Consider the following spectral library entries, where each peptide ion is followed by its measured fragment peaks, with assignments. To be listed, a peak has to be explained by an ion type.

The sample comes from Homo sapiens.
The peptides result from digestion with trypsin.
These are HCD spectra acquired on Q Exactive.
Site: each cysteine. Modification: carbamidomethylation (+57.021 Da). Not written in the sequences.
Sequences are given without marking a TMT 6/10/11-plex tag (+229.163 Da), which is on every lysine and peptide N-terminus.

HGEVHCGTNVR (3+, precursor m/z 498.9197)
553.293 100 b(3)
706.330 61 y(6)
652.362 37 b(4)
546.300 30 y(5)
525.299 23 a(3)
175.119 18 y(1)
230.170 18 whole tag
624.366 16 a(4)
422.196 12 y(7)²⁺
843.389 12 y(7)
367.229 11 b(1)
277.150 9 b(3)²⁺
424.251 8 b(2)
371.204 7 y(3)-NH3
1128.528 4 y(10)
489.279 3 y(4)
339.234 3 a(1)
184.118 3 b(1)²⁺
433.149 3 internal CGTN
237.134 3 internal VH
298.097 3 internal HC
319.107 3 internal CGT
158.092 2 y(1)-NH3
395.213 2 b(5)²⁺
133.043 2 Imm-C(cam)
689.304 2 y(6)-NH3
Est. probability: 0.99

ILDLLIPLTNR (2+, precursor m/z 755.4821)
230.170 100 whole tag
571.366 33 b(3)
343.254 25 b(1)
939.598 23 y(8)
684.450 17 b(4)
315.260 16 a(1)
600.347 15 y(5)
1167.710 14 y(10)
910.620 12 b(6)
175.119 12 y(1)
583.320 11 y(5)-NH3
1054.625 9 y(9)
Est. probability: 0.99